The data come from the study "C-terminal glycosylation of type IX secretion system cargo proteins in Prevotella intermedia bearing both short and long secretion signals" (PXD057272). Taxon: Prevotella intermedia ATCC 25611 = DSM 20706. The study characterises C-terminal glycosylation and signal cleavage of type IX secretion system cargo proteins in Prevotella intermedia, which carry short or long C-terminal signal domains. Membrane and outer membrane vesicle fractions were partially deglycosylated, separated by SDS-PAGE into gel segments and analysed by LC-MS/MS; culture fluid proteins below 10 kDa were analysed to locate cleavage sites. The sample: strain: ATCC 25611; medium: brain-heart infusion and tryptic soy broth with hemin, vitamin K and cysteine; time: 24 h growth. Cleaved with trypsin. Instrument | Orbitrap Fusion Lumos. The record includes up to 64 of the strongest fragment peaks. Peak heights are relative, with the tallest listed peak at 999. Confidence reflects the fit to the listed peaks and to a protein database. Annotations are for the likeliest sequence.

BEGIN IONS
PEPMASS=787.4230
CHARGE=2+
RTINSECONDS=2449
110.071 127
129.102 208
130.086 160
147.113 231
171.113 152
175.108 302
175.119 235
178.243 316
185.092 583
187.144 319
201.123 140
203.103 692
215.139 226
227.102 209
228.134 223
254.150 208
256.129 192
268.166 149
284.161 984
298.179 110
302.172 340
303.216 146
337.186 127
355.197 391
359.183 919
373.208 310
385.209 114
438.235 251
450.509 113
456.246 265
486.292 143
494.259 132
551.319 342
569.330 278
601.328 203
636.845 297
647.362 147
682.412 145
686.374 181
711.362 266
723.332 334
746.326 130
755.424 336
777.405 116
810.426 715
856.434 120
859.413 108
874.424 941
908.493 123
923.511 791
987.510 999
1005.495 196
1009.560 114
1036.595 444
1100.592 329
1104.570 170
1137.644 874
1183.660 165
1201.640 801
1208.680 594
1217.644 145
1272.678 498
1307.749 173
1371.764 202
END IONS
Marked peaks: y1 +K 147.113, y2 +R 303.216, y5 +NM[+15.9949]F 711.362, y6 +Y 874.424, y7 +L 987.510, y7^2+ 494.259, y8 +L 1100.592, y9 +T 1201.640, y9^2+ 601.328, y10 +A 1272.678, y10^2+ 636.845, y11^2+ +V 686.374, b2 +TT 203.103, b3 +V 302.172, b4 +A 373.208, y1-H2O 129.102, y1-NH3 130.086, y5-CH4SO 647.362, y6-CH4SO 810.426, y7-CH4SO 923.511, y8-CH4SO 1036.595, y9-CH4SO 1137.644, y10-CH4SO 1208.680, y11-CH4SO 1307.749, b2-H2O 185.092, b3-H2O 284.161, b4-H2O 355.197, b5-H2O 456.246, b6-H2O 569.330, b7-H2O 682.412, a2 175.108, p-CH4SO^2+ 755.424, internal VA 171.113, internal TL-CO 187.144, internal TV 201.123, internal TL 215.139
Call: TTVATLLYNM[+15.9949]FRK - 99%
PTMs: oxidation on M10 | Chemical formula: C71H116N18O20S | Backbone bonds with an ion: 9 of 12 | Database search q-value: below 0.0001 | Protein: UDP-N-acetylmuramoyl-L-alanyl-D-glutamate--2,6-diaminopimelate ligase (murE, A0A2M8MBC5) | Location: 117-129 | Order not fixed by the main ion series: N9-F11